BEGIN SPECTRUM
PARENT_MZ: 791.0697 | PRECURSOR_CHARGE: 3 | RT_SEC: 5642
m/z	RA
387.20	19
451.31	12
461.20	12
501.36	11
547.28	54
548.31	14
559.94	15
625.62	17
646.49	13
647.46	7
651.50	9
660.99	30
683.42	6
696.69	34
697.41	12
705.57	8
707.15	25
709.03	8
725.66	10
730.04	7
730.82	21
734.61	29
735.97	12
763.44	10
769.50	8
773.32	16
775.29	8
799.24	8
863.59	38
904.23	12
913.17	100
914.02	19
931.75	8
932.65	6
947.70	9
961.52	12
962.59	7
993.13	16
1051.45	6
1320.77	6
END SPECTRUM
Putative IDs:
#1 [+304.2071]-STLVAGSVVMAFEEVC[+57.0215]PDR, 0.90
Mods: a TMTpro tag on the N-terminus and carbamidomethylation on C16
Calculated mass: 2370.1884 Da
Precursor mass error: -0.5 ppm
Bond coverage: 9 of 18
Source protein: AP-3 complex subunit beta-1 (AP3B1, O00203)
Precursor neutral mass: 2370.187 Da
Residues the ladder does not order: S1-V4, A5-V9, P17-R19
Fragment ions: 387.20 y3 | 547.28 y4 | 548.31 y4+i | 559.94 b9(2+) | 625.62 b10(2+) | 646.49 y5 | 660.99 b11(2+) | 705.57 b4 | 725.66 b12-H2O(2+) | 734.61 b12(2+) | 775.29 y6 | 799.24 b13(2+) | 863.59 b14(2+) | 904.23 y7 or b15-H2O(2+) | 913.17 b15(2+) | 993.13 b16(2+) | 1051.45 y8 | 1320.77 b11

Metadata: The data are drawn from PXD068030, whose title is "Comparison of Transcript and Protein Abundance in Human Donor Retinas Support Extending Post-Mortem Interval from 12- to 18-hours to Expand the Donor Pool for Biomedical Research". The sample material stems from Homo sapiens. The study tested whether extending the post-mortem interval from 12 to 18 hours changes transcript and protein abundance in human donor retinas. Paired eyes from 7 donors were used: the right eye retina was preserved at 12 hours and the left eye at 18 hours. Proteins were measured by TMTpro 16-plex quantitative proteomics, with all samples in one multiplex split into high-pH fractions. Experimental condition: material: retina (macular punch inferior to fovea); mixed in multiplex: post-mortem interval 12 h and 18 h, 7 donors; fraction: high pH fraction 26% acetonitrile. Protease: trypsin. Acquired on Orbitrap Eclipse with CID. Fragment masses are of low resolution, good to about 0.5 m/z.